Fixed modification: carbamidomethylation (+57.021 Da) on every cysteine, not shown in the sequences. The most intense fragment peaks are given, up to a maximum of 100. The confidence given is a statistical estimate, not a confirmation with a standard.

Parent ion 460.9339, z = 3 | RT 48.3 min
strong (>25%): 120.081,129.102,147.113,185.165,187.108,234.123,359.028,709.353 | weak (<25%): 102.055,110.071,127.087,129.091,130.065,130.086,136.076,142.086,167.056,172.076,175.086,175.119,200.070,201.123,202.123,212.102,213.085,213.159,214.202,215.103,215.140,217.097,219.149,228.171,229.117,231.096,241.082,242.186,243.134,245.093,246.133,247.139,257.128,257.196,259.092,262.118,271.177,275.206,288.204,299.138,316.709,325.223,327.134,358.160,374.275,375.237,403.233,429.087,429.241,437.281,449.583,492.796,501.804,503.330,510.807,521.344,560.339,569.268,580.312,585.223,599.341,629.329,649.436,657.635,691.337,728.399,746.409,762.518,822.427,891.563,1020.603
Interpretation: NFVEEIKFVKK (near certain)
Elemental formula: C66H105N15O17
Monoisotopic mass: 1379.7813 Da
Precursor error: -1.0 ppm
Matched intensity: 44%
Cleavages seen: 9 of 10
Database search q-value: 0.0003
Measured neutral mass: 1379.780 Da
Labelled peaks:
129.102: y1-H2O
120.081: imm(F)
234.123: a2
147.113: y1
130.086: y1-NH3
521.344: y4
501.804: y8-H2O++
275.206: y2
510.807: y8++
649.436: y5
374.275: y3
891.563: y7
437.281: y7-H2O++
102.055: imm(E)
358.160: int. VEE
560.339: y9++
762.518: y6
375.237: int. KFV
325.223: y5++
262.118: b2
503.330: y4-H2O
257.196: y2-H2O
1020.603: y8
245.093: b2-NH3
316.709: y5-NH3++

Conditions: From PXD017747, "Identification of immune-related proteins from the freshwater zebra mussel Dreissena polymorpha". The sample comes from Dreissena polymorpha. Hemolymph centrifuged into hemocytes (Tri-reagent extraction) and plasma (acetone precipitation); short SDS-PAGE migration, single band, trypsin digestion; nanoLC C18 90 min gradient, Q Exactive HF data-dependent Top20, spectral counting. Protein cleavage by trypsin. The spectra were recorded on Q Exactive HF.